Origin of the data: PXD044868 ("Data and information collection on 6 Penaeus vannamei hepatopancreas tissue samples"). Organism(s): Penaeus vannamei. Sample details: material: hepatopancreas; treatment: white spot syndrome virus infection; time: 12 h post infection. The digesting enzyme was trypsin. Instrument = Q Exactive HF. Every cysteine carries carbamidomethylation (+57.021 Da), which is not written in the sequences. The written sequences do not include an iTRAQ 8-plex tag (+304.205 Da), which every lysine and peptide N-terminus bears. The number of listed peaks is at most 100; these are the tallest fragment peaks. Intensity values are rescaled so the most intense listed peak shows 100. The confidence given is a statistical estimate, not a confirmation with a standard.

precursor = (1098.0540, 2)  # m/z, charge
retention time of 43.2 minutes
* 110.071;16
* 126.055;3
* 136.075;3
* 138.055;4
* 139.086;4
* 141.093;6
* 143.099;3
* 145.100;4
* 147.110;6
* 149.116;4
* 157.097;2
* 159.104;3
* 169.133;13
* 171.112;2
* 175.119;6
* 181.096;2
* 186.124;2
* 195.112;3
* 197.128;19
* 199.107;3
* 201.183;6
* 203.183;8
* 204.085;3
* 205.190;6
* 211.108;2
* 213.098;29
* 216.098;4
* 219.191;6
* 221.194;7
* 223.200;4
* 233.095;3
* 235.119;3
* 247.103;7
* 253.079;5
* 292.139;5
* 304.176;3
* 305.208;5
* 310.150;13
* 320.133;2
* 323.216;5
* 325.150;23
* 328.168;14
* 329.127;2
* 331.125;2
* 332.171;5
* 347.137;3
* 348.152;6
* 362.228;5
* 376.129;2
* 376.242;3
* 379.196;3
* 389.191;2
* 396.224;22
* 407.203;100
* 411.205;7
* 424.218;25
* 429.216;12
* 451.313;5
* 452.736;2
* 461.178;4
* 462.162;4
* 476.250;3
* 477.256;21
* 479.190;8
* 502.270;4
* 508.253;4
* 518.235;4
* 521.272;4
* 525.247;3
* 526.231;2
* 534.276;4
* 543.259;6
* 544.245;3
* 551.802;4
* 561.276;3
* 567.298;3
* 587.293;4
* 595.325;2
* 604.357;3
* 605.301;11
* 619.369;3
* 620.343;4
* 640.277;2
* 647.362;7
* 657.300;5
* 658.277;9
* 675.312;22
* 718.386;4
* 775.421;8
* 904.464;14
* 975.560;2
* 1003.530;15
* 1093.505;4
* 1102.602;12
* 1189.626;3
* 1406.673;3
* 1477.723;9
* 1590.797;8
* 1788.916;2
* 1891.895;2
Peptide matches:
1. GDGLQEVVSCGALPTPPHG 99%
Modified residues: only the fixed ones; Explained intensity: 46%; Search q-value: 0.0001; Protein match: Protein mesh (C7M84_003489, A0A423TMW9); Organism: Penaeus vannamei; Precursor neutral mass: 2194.093 Da
Peak labels: y4 = 407.203, y2 = 213.098, b2 = 477.256, immonium H = 110.071, b7 = 1003.530, b6 = 904.464, y3 = 310.150, b8 = 1102.602, y6 = 605.301, b12 = 1477.723, b13 = 1590.797, b5 = 775.421, b4 = 647.362, b1 = 362.228, y3-H2O = 292.139, int PPH = 332.171, y11 = 1093.505, y6-H2O = 587.293, b3 = 534.276, y7 = 718.386, y5 = 508.253, a4 = 619.369, int PH = 235.119, b9 = 1189.626, int PP = 195.112, int PT = 199.107, int VSC = 347.137, b11 = 1406.673, y4-H2O = 389.191, b15 = 1788.916, int PT-H2O = 181.096, int VSC-H2O = 329.127, int GL = 171.112, int SCGA = 376.129